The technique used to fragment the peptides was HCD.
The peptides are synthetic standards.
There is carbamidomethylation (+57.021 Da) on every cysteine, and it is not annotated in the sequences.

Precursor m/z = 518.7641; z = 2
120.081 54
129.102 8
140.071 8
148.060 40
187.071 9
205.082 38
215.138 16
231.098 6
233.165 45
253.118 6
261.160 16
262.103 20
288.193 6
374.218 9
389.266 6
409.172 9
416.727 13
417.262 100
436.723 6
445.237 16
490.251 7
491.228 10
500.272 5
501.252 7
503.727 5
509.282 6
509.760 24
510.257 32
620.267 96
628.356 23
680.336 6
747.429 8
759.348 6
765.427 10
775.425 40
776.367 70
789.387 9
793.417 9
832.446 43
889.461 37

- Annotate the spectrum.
  y1 +E = 148.06, y2 +G = 205.08, y3 +G = 262.10, y4 +F = 409.17, y6 +PN = 620.27, y7 +R = 776.37, b2 +FL = 261.16, b3 +R = 417.26, b5 +PN = 628.36, b6 +F = 775.43, b7 +G = 832.45, b7²⁺ = 416.73, b8 +G = 889.46, b8²⁺ = 445.24, y2-H2O = 187.07, y7-NH3 = 759.35, b8-NH3²⁺ = 436.72, a2 = 233.17, a3 = 389.27, a6 = 747.43, p-H2O²⁺ = 509.76, imm F = 120.08

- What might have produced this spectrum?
  1. FLRPNFGGE - almost certain, 99%

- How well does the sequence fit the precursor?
  Expected m/z 518.7642; deviation -0.1 ppm.

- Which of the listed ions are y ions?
  y1, y2, y3, y4, y6 and y7.

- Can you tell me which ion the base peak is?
  Assignment for m/z 417.262: b3, i.e. the first 3 residues (FLR), charge 1+.

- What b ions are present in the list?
  b2, b3, b5, b6, b7 and b8.